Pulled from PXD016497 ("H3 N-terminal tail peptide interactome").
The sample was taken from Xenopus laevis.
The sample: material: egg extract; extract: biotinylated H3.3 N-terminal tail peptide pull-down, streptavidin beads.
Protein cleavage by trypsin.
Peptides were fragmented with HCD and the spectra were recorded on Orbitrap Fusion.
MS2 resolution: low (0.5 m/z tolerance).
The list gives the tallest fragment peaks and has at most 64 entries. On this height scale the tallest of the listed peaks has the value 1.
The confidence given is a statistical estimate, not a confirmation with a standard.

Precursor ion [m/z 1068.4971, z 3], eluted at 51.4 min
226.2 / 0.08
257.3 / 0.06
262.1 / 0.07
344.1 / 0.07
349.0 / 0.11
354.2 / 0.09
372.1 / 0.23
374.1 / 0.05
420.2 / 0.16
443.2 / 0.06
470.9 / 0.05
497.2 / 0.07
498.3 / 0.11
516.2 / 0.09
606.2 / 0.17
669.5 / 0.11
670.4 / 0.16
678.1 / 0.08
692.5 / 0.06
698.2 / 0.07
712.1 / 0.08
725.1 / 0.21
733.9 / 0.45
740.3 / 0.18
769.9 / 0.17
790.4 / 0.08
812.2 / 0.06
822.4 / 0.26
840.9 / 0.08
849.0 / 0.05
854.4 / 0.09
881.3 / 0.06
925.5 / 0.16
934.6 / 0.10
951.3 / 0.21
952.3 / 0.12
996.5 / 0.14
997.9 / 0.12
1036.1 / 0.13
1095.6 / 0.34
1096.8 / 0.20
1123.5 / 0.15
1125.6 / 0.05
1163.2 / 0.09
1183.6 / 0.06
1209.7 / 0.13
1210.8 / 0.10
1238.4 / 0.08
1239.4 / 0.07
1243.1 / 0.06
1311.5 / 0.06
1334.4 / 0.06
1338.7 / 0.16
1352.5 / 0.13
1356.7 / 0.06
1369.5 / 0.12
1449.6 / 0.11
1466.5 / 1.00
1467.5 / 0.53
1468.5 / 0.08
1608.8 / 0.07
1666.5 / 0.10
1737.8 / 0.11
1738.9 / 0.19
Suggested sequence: ILDRLEGQAVNEQAAEPMDTAESEGEASSR, 99%
Formula: C129H211N39O54S | Backbone bonds with an ion: 17 of 29 | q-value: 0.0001
Annotation:
y2: 262.1
y4: 420.2
y6: 606.2
y8: 822.4
y9: 951.3
y11: 1123.5
y12: 1238.4
y13: 1369.5
y14: 1466.5
y19 2+: 997.9
b4: 498.3
b6: 740.3
b8: 925.5
b9: 996.5
b10: 1095.6
b11: 1209.7
b12: 1338.7
b15: 1608.8
b16: 1737.8
y13-NH3: 1352.5
y14-NH3: 1449.6
b13 2+ or y14 2+: 733.9
y9 13C: 952.3
b10 13C: 1096.8
b11 13C: 1210.8
y12 13C: 1239.4
y14 13C: 1467.5